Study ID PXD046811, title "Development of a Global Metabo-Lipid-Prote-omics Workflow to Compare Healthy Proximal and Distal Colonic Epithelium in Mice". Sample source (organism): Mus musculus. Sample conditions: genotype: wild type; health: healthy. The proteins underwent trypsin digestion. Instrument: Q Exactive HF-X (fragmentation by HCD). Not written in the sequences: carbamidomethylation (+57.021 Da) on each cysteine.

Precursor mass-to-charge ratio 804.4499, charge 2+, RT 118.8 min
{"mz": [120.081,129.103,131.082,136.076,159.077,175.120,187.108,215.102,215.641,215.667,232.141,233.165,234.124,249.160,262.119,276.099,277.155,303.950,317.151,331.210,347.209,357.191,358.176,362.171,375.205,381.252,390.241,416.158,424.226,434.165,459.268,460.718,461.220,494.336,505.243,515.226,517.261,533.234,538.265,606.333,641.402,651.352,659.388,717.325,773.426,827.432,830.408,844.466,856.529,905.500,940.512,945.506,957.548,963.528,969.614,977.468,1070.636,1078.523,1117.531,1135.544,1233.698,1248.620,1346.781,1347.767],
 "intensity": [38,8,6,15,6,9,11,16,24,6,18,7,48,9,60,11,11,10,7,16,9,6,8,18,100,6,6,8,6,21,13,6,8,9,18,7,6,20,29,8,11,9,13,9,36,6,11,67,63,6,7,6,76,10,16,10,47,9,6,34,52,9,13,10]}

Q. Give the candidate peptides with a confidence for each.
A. NFLYILANSLQVGR
Posterior probability: 0.99
Alternative assignments: none

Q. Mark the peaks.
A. Imm-F 120.081; Imm-Y 136.076; y1 175.120; y2 232.141; a2 234.124; int. LY-CO 249.160; b2 262.119; int. LY 277.155; y3 331.210; a3 347.209; b3-H2O 357.191; b3-NH3 358.176; b3 375.205; int. LYI 390.241; int. FLY 424.226; y4 459.268; b4 538.265; b5 651.352; y6 659.388; y7 773.426; y8-NH3 827.432; y8 844.466; y9 957.548; y10 1070.636; y11 1233.698; y12 1346.781
Probable second peptide in the scan: DVFLGTFLYEYSR (2+, m/z 805.40): b2 215.102; b3 362.171; y5 717.325; y6 830.408; y8 1078.523; y9 1135.544